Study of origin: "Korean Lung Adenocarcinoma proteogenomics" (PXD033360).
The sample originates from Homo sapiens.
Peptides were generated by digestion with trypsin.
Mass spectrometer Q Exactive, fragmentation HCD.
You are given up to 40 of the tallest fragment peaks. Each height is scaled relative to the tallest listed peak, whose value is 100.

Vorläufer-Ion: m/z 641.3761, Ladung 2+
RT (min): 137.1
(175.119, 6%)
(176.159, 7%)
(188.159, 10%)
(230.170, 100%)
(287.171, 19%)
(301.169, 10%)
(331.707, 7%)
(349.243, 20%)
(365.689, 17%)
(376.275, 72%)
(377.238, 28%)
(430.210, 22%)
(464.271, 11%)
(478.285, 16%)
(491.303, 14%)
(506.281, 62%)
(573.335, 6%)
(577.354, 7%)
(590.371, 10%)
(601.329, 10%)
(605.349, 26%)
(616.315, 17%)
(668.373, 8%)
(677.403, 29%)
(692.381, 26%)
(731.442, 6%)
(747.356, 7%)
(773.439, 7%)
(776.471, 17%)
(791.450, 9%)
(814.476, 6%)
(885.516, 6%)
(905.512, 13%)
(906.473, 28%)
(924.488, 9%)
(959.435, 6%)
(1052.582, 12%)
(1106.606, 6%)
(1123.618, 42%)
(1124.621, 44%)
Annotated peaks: {"y1+": 376.275, "y2+": 491.303, "y3+": 590.371, "y4+": 677.403, "y6+": 905.512, "b1+": 377.238, "b3+": 605.349, "b4+": 692.381, "b5+": 791.450, "b6+": 906.473, "b5-H2O+": 773.439, "a1+": 349.243, "a3+": 577.354, "whole tag": 230.170}
Proposed sequence: [+229.1629]-FLDSVDK[+229.1629] (prob. 65%)
Precursor neutral mass: 1280.738 Da